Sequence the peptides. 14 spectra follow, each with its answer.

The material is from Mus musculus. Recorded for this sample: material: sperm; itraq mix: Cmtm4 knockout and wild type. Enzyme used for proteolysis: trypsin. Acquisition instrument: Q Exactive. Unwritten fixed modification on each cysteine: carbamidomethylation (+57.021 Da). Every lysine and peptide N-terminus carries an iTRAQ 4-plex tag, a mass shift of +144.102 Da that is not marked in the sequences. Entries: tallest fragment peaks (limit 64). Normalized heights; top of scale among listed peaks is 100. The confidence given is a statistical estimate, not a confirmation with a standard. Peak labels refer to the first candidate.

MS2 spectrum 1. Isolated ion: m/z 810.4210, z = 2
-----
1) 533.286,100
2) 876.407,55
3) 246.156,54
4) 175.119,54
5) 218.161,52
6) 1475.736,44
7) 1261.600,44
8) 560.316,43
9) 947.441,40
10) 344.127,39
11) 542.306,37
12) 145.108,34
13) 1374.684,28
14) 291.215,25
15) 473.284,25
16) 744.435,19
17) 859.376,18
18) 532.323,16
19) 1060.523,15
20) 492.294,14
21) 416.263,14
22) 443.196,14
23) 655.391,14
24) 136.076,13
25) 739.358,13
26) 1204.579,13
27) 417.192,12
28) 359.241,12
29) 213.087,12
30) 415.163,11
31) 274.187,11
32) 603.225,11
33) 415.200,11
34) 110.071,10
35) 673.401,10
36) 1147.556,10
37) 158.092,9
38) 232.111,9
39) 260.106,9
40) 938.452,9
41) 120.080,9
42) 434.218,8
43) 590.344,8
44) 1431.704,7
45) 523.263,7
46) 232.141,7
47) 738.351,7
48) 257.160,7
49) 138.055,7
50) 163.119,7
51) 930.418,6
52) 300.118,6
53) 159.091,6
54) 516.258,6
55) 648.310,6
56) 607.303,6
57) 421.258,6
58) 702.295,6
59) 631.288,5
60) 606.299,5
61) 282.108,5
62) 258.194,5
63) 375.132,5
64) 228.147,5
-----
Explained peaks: 175.119 is y1; 274.187 is y2; 434.218 is y3; 533.286 is y4; 648.310 is y5; 876.407 is y7; 947.441 is y8; 1060.523 is y9; 1147.556 is y10; 1204.579 is y11; 1261.600 is y12; 1374.684 is y13; 246.156 is b1; 359.241 is b2; 416.263 is b3; 473.284 is b4; 560.316 is b5; 673.401 is b6; 744.435 is b7; 158.092 is y1-NH3; 257.160 is y2-NH3; 417.192 is y3-NH3; 516.258 is y4-NH3; 631.288 is y5-NH3; 859.376 is y7-NH3; 930.418 is y8-NH3; 542.306 is b5-H2O; 655.391 is b6-H2O; 218.161 is a1; 532.323 is a5; 232.111 is internal VC-CO; 260.106 is internal VC; 344.127 is internal PMD; 375.132 is internal DVC; 415.163 is internal APMD; 443.196 is internal PMDV; 603.225 is internal PMDVC; 702.295 is internal PMDVCV; 145.108 is tag ion
Proposed sequence: TLGGSIAPMDVCVR
Match probability: 0.99
PTMs: only the fixed ones; Theoretical neutral mass: 1618.8293 Da; Measured neutral mass: 1618.827 Da

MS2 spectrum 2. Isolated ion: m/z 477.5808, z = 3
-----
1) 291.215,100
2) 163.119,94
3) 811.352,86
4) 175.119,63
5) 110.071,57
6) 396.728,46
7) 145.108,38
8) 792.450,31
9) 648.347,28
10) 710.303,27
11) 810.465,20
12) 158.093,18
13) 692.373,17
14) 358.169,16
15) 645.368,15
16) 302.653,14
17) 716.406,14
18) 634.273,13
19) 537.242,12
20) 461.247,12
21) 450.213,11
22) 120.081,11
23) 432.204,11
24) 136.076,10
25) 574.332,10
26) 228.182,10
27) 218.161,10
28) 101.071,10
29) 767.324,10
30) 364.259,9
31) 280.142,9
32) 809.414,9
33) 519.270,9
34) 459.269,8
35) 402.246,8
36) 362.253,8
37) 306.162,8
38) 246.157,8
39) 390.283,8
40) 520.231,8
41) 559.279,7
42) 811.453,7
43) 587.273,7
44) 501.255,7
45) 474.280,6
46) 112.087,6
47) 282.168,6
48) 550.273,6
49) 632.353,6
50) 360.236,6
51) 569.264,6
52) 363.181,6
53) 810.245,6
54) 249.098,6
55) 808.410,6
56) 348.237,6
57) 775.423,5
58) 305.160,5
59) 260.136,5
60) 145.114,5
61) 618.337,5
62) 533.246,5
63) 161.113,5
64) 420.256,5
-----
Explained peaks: 175.119 is y1; 461.247 is y4; 574.332 is y5; 645.368 is y6; 716.406 is y7; 363.181 is b2; 450.213 is b3; 587.273 is b4; 358.169 is b5++; 158.093 is y1-NH3; 432.204 is b3-H2O; 569.264 is b4-H2O; 559.279 is a4; 101.071 is imm(Q); 110.071 is imm(H); 112.087 is imm(R-NH3); 145.108 is tag ion
Proposed sequence: SMSHQAAIASQR
Match probability: 0.99
PTMs: only the fixed ones; Theoretical neutral mass: 1429.7218 Da; Measured neutral mass: 1429.721 Da

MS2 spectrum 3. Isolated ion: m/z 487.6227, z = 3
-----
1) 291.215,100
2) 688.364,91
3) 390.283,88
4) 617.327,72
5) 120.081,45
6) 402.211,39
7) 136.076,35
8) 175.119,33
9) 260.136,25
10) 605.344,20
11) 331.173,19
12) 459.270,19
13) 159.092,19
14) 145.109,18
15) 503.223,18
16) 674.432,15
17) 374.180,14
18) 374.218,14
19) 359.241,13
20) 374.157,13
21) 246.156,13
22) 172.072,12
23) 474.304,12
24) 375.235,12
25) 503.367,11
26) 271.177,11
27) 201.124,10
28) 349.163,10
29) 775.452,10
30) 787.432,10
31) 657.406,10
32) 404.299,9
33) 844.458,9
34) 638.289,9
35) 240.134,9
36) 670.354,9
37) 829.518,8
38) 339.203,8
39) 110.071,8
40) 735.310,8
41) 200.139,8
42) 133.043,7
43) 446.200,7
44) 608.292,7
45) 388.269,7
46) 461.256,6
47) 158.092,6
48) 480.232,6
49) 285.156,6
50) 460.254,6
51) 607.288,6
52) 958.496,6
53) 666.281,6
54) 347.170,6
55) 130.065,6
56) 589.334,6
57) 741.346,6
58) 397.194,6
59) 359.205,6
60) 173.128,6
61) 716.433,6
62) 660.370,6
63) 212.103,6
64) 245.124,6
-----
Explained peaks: 291.215 is y1; 390.283 is y2; 503.367 is y3; 674.432 is y5; 246.156 is b1; 359.241 is b2; 617.327 is b4; 688.364 is b5; 787.432 is b6; 844.458 is b7; 958.496 is b8; 657.406 is y5-NH3; 670.354 is b5-H2O; 589.334 is a4; 660.370 is a5; 172.072 is internal GN; 285.156 is internal GNI; 145.109 is tag ion
Proposed sequence: TLEEAVGNIVK
Match probability: 0.99
PTMs: only the fixed ones; Theoretical neutral mass: 1459.8490 Da; Measured neutral mass: 1459.846 Da

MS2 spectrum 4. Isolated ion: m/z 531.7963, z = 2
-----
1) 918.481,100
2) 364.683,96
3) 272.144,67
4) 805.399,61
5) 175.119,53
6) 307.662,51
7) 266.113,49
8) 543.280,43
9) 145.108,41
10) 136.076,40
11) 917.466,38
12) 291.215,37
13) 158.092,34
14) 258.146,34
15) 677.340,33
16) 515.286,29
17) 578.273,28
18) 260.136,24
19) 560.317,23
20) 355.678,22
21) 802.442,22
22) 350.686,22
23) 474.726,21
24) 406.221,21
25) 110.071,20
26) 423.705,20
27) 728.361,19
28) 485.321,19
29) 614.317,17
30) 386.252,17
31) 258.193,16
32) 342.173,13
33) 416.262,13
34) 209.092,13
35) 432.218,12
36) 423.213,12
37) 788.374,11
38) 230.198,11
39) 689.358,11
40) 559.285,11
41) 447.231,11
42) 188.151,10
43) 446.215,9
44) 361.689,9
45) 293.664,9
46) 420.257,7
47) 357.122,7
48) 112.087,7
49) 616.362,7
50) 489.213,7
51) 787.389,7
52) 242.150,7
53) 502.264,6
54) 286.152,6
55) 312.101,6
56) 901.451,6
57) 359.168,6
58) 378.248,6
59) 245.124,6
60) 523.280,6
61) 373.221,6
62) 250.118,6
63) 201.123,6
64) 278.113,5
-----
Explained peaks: 175.119 is y1; 447.231 is y4; 578.273 is y5; 677.340 is y6; 805.399 is y7; 258.193 is b1; 386.252 is b2; 485.321 is b3; 616.362 is b4; 158.092 is y1-NH3; 245.124 is y2-NH3; 359.168 is y3-NH3; 787.389 is y7-H2O; 788.374 is y7-NH3; 230.198 is a1; 523.280 is parent-NH3++; 112.087 is imm(R-NH3); 145.108 is tag ion
Proposed sequence: LQVMANSR
Match probability: 0.99
PTMs: only the fixed ones; Theoretical neutral mass: 1061.5773 Da; Measured neutral mass: 1061.578 Da

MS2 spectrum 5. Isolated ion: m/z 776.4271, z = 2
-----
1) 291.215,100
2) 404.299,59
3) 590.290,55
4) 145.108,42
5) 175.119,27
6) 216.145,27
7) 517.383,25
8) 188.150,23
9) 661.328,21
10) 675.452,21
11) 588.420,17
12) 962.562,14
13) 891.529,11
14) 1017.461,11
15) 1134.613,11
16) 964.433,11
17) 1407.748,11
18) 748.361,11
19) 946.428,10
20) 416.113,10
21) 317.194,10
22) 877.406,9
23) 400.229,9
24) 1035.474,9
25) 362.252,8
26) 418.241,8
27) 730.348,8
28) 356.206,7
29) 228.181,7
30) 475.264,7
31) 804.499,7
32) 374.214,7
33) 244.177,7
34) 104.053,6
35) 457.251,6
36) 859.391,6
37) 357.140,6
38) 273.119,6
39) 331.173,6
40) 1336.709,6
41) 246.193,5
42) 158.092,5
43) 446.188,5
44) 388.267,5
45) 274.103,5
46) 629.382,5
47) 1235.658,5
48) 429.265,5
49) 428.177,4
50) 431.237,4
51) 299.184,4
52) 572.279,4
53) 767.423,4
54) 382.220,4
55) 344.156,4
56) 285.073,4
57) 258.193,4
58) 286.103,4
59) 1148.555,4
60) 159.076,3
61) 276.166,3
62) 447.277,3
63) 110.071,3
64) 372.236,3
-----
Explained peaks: 291.215 is y1; 404.299 is y2; 517.383 is y3; 588.420 is y4; 675.452 is y5; 804.499 is y6; 891.529 is y7; 962.562 is y8; 1134.613 is y10; 1235.658 is y11; 1336.709 is y12; 216.145 is b1; 317.194 is b2; 418.241 is b3; 475.264 is b4; 590.290 is b5; 661.328 is b6; 748.361 is b7; 877.406 is b8; 964.433 is b9; 1035.474 is b10; 1148.555 is b11; 299.184 is b2-H2O; 400.229 is b3-H2O; 457.251 is b4-H2O; 572.279 is b5-H2O; 730.348 is b7-H2O; 859.391 is b8-H2O; 946.428 is b9-H2O; 1017.461 is b10-H2O; 188.150 is a1; 767.423 is parent-H2O++; 159.076 is internal TG; 274.103 is internal TGD; 145.108 is tag ion
Proposed sequence: ATTGDASESALLK
Match probability: 0.99
PTMs: only the fixed ones; Theoretical neutral mass: 1550.8395 Da; Measured neutral mass: 1550.840 Da

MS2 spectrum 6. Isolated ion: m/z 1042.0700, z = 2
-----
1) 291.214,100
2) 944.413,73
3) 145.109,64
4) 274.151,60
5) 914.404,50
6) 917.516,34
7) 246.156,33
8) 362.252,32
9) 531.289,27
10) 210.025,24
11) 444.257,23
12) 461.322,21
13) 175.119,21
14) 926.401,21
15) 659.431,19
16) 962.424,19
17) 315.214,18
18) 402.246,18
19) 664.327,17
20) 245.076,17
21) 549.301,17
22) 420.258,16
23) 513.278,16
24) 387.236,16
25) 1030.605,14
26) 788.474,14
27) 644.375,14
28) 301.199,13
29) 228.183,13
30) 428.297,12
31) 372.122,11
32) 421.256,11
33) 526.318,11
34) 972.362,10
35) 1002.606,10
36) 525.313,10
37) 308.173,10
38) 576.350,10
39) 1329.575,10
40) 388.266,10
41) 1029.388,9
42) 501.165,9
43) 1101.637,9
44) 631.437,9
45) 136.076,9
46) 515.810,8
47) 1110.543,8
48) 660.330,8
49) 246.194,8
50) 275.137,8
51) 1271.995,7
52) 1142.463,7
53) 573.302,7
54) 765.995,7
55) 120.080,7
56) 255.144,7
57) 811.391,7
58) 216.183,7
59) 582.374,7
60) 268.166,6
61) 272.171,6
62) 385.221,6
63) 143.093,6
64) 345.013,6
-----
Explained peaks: 291.214 is y1; 362.252 is y2; 461.322 is y3; 576.350 is y4; 274.151 is b1; 387.236 is b2; 659.431 is b3; 788.474 is b4; 917.516 is b5; 1030.605 is b6; 1101.637 is b7; 246.156 is a1; 631.437 is a3; 1002.606 is a6; 513.278 is internal KEE-H2O; 531.289 is internal KEE; 644.375 is internal IKEE; 136.076 is imm(Y); 145.109 is tag ion
Proposed sequence: EIKEEIANYEDVAK
Match probability: 0.99
PTMs: only the fixed ones; Theoretical neutral mass: 2082.1210 Da; Measured neutral mass: 2082.125 Da

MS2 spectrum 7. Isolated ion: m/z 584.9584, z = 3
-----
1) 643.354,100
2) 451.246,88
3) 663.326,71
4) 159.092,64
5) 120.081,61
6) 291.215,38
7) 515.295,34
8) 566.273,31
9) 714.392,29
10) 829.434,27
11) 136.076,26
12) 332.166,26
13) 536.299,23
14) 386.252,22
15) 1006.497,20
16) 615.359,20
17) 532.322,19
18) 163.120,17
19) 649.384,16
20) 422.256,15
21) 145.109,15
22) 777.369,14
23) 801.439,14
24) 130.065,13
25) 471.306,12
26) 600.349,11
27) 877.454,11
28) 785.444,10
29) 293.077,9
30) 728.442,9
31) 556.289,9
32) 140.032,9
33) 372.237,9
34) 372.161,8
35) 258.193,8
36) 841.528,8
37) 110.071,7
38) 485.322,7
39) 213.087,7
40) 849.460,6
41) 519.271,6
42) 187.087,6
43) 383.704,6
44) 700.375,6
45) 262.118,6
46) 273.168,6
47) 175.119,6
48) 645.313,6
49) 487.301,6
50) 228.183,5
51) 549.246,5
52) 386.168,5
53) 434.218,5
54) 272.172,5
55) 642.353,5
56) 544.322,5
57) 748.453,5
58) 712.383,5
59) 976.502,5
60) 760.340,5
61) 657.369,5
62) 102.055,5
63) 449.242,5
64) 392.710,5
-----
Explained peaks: 291.215 is y1; 451.246 is y2; 566.273 is y3; 663.326 is y4; 332.166 is y4++; 777.369 is y5; 258.193 is b1; 386.252 is b2; 515.295 is b3; 643.354 is b4; 829.434 is b5; 976.502 is b6; 434.218 is y2-NH3; 549.246 is y3-NH3; 645.313 is y4-H2O; 760.340 is y5-NH3; 487.301 is a3; 615.359 is a4; 801.439 is a5; 213.087 is internal PD; 262.118 is internal FN; 386.168 is internal QEQ; 102.055 is imm(E); 120.081 is imm(F); 159.092 is imm(W); 145.109 is tag ion
Proposed sequence: LQEQWFNPDCK
Match probability: 0.99
PTMs: only the fixed ones; Theoretical neutral mass: 1751.8545 Da; Measured neutral mass: 1751.853 Da

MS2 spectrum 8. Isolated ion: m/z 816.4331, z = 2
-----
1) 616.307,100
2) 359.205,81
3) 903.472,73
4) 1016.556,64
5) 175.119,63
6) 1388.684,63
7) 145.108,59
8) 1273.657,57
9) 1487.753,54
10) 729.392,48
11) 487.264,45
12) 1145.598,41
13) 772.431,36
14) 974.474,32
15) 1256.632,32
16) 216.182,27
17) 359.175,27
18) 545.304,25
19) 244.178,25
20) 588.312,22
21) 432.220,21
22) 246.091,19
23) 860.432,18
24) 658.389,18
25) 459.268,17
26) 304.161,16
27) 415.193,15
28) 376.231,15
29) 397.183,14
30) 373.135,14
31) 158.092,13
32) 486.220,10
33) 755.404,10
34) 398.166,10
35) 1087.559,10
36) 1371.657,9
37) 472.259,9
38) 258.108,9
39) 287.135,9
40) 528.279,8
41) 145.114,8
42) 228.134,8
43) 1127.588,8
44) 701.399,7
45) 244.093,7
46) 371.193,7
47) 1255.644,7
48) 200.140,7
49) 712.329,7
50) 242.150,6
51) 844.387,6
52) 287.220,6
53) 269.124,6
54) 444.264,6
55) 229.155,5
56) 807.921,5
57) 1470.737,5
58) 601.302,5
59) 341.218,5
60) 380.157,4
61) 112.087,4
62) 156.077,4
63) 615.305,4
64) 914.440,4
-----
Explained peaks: 175.119 is y1; 304.161 is y2; 432.220 is y3; 545.304 is y4; 658.389 is y5; 772.431 is y6; 903.472 is y7; 1016.556 is y8; 1145.598 is y9; 1273.657 is y10; 1388.684 is y11; 244.178 is b1; 359.205 is b2; 487.264 is b3; 616.307 is b4; 729.392 is b5; 860.432 is b6; 974.474 is b7; 1087.559 is b8; 158.092 is y1-NH3; 287.135 is y2-NH3; 415.193 is y3-NH3; 528.279 is y4-NH3; 755.404 is y6-NH3; 1127.588 is y9-H2O; 1255.644 is y10-H2O; 1256.632 is y10-NH3; 1371.657 is y11-NH3; 216.182 is a1; 459.268 is a3; 588.312 is a4; 701.399 is a5; 807.921 is parent-NH3++; 200.140 is internal NI-CO; 228.134 is internal NI; 242.150 is internal IQ; 244.093 is internal DQ; 246.091 is internal MN; 258.108 is internal QE; 341.218 is internal NII; 359.175 is internal IMN; 371.193 is internal QEI; 373.135 is internal DQE; 472.259 is internal IMNI; 486.220 is internal DQEI; 112.087 is imm(R-NH3); 145.108 is tag ion
Proposed sequence: VDQEIMNIIQER
Match probability: 0.99
PTMs: only the fixed ones; Theoretical neutral mass: 1630.8470 Da; Measured neutral mass: 1630.852 Da

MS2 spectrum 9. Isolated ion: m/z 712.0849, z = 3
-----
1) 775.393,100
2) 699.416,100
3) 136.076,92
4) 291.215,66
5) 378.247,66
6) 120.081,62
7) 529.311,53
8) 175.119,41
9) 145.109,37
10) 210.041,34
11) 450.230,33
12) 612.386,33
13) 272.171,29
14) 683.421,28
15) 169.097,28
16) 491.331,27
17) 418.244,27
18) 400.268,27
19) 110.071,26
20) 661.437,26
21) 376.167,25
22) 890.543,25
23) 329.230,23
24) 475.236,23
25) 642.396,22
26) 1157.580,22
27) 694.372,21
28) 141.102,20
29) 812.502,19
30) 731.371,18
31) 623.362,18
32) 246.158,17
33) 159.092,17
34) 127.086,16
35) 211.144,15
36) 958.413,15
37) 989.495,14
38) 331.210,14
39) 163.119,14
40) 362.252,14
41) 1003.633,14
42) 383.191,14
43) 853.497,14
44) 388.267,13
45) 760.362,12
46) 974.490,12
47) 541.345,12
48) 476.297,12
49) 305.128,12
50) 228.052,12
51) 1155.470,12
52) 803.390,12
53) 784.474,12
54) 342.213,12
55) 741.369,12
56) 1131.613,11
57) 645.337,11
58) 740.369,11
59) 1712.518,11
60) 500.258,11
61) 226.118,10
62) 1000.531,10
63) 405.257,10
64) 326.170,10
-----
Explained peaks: 291.215 is y1; 378.247 is y2; 491.331 is y3; 661.437 is y5; 890.543 is y7; 1003.633 is y8; 331.210 is b2; 541.345 is b4; 612.386 is b5; 683.421 is b6; 784.474 is b7; 1131.613 is b10; 853.497 is b8-H2O; 1000.531 is b9-H2O; 400.268 is a3; 145.109 is tag ion
Proposed sequence: SVPLAATSM(ox)LITQGLISK
Match probability: 0.99
PTMs: oxidation on M9; Theoretical neutral mass: 2133.2323 Da; Measured neutral mass: 2133.233 Da

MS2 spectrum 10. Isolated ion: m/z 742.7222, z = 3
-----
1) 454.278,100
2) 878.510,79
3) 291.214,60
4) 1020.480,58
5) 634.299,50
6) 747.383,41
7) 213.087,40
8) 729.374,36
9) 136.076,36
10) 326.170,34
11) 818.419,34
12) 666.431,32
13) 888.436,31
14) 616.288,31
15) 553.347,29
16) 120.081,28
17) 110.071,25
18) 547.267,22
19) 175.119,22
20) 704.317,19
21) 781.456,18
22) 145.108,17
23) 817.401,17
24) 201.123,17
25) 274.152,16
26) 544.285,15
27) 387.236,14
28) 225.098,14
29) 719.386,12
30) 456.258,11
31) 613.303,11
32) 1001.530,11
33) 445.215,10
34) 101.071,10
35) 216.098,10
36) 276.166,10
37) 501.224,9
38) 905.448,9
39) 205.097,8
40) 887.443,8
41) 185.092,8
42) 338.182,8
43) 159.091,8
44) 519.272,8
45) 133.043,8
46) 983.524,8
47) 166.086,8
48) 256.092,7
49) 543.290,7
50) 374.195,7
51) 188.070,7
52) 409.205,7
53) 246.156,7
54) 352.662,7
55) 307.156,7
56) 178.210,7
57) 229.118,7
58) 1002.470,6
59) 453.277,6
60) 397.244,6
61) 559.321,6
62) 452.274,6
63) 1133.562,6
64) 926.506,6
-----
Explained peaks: 291.214 is y1; 454.278 is y2; 553.347 is y3; 666.431 is y4; 781.456 is y5; 878.510 is y6; 274.152 is b1; 387.236 is b2; 547.267 is b3; 634.299 is b4; 747.383 is b5; 818.419 is b6; 905.448 is b7; 1020.480 is b8; 1133.562 is b9; 616.288 is b4-H2O; 729.374 is b5-H2O; 887.443 is b7-H2O; 1002.470 is b8-H2O; 246.156 is a1; 519.272 is a3; 719.386 is a5; 185.092 is internal PD-CO; 201.123 is internal SL; 213.087 is internal PD; 216.098 is internal SQ; 229.118 is internal DL; 326.170 is internal PDL; 101.071 is imm(Q); 133.043 is imm(C(cam)); 136.076 is imm(Y); 145.108 is tag ion
Proposed sequence: ELCSLASDLSQPDLVYK
Match probability: 0.99
PTMs: only the fixed ones; Theoretical neutral mass: 2225.1493 Da; Measured neutral mass: 2225.145 Da

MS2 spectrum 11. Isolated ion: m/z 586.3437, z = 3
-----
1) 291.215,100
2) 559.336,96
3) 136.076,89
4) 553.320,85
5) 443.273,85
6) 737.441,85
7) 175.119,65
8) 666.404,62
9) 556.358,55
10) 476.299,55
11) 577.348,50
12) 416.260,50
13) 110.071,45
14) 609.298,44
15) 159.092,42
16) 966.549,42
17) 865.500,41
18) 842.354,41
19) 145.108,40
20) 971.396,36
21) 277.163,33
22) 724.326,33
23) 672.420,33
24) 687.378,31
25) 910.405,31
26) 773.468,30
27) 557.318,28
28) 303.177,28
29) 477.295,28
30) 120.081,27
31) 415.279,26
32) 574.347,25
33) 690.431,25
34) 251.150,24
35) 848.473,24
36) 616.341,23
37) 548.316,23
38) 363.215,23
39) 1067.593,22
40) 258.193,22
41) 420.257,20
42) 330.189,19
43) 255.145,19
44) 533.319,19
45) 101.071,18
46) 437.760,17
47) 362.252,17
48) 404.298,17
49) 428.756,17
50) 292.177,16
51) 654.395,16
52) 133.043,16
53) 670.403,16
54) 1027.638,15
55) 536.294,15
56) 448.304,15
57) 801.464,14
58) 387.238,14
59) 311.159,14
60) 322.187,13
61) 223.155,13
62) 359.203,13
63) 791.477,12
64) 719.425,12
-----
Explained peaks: 175.119 is y1; 303.177 is y2; 416.260 is y3; 553.320 is y4; 277.163 is y4++; 666.404 is y5; 737.441 is y6; 865.500 is y7; 966.549 is y8; 1067.593 is y9; 292.177 is b1; 363.215 is b2; 476.299 is b3; 577.348 is b4; 690.431 is b5; 791.477 is b6; 536.294 is y4-NH3; 848.473 is y7-NH3; 559.336 is b4-H2O; 672.420 is b5-H2O; 773.468 is b6-H2O; 448.304 is a3; 223.155 is internal LH-CO; 251.150 is internal LH; 322.187 is internal ALH; 101.071 is imm(Q); 110.071 is imm(H); 120.081 is imm(F); 145.108 is tag ion
Proposed sequence: FALTLTTQALHIQR
Match probability: 0.99
PTMs: only the fixed ones; Theoretical neutral mass: 1756.0117 Da; Measured neutral mass: 1756.009 Da

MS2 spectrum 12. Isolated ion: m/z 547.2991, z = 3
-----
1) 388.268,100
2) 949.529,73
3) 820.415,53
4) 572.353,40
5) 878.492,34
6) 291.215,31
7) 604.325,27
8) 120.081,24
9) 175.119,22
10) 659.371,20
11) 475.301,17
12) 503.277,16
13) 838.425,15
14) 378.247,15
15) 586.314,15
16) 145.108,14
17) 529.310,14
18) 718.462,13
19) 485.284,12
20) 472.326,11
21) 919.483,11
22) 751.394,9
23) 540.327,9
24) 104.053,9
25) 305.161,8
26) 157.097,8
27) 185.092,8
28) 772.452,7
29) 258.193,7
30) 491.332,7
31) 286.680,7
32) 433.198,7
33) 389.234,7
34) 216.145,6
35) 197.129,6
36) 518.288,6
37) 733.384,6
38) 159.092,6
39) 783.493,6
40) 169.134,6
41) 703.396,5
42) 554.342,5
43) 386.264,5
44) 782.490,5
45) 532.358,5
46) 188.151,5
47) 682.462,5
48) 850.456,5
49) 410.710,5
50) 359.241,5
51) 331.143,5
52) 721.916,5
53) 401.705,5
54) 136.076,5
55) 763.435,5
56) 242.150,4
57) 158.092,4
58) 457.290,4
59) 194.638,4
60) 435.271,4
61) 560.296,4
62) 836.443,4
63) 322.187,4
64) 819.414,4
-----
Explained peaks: 291.215 is y1; 388.268 is y2; 194.638 is y2++; 475.301 is y3; 572.353 is y4; 286.680 is y4++; 703.396 is y5; 258.193 is b1; 389.234 is b2; 503.277 is b3; 604.325 is b4; 751.394 is b5; 838.425 is b6; 457.290 is y3-H2O; 554.342 is y4-H2O; 586.314 is b4-H2O; 733.384 is b5-H2O; 820.415 is b6-H2O; 919.483 is b7-H2O; 157.097 is internal PS-CO; 185.092 is internal PS; 104.053 is imm(M); 120.081 is imm(F); 145.108 is tag ion
Proposed sequence: IMNTFSVMPSPK
Match probability: 0.99
PTMs: only the fixed ones; Theoretical neutral mass: 1638.8717 Da; Measured neutral mass: 1638.875 Da

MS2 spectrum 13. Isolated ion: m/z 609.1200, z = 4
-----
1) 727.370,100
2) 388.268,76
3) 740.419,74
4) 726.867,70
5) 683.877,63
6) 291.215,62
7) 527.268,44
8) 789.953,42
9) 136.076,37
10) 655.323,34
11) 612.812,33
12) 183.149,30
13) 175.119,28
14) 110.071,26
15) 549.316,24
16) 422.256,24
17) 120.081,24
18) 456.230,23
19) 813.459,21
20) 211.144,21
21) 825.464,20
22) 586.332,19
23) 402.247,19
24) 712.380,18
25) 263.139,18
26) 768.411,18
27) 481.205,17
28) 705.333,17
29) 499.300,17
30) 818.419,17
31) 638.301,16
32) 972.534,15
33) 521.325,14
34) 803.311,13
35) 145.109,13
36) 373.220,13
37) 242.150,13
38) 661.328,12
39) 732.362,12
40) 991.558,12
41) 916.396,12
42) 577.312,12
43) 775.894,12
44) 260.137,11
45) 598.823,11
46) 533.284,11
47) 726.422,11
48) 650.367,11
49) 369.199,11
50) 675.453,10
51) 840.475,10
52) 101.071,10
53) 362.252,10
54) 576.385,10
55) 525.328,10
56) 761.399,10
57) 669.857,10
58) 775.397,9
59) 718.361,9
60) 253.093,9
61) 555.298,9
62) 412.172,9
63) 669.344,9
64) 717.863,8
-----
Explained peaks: 291.215 is y1; 388.268 is y2; 260.137 is b1; 373.220 is b2; 598.823 is b9++; 683.877 is b11++; 740.419 is b12++; 789.953 is b13++; 499.300 is y3-NH3; 533.284 is b8-NH3++; 101.071 is imm(Q); 145.109 is tag ion
Proposed sequence: DIPLLDRDNIGLVLLLQPK
Match probability: 0.90
PTMs: only the fixed ones; Theoretical neutral mass: 2432.4610 Da; Measured neutral mass: 2432.451 Da

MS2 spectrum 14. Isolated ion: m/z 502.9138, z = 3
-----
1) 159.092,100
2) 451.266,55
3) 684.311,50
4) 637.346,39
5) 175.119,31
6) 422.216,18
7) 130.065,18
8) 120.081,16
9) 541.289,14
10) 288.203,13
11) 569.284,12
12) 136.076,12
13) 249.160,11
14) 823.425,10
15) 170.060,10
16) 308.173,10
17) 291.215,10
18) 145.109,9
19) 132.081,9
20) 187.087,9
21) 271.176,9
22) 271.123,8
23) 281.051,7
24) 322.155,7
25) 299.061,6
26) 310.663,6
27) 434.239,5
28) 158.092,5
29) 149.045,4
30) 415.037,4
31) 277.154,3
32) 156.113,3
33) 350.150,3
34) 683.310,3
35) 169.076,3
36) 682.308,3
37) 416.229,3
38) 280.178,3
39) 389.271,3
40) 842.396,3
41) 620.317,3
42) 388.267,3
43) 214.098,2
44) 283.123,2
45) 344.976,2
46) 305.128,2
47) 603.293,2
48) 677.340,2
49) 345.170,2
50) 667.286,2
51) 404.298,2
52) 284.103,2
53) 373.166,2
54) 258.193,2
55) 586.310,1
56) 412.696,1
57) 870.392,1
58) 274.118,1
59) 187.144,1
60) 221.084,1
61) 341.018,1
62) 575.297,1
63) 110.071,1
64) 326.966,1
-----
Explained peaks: 175.119 is y1; 288.203 is y2; 451.266 is y3; 637.346 is y4; 823.425 is y5; 308.173 is b1; 422.216 is b2; 569.284 is b3; 684.311 is b4; 870.392 is b5; 158.092 is y1-NH3; 271.176 is y2-NH3; 434.239 is y3-NH3; 620.317 is y4-NH3; 310.663 is y4-NH3++; 667.286 is b4-NH3; 280.178 is a1; 541.289 is a3; 842.396 is a5; 249.160 is internal YL-CO; 277.154 is internal YL; 322.155 is internal WY-CO; 345.170 is internal WW-CO; 350.150 is internal WY; 373.166 is internal WW; 120.081 is imm(F); 136.076 is imm(Y); 159.092 is imm(W); 145.109 is tag ion
Proposed sequence: YNFDWWYLR
Match probability: 0.99
PTMs: only the fixed ones; Theoretical neutral mass: 1505.7214 Da; Measured neutral mass: 1505.720 Da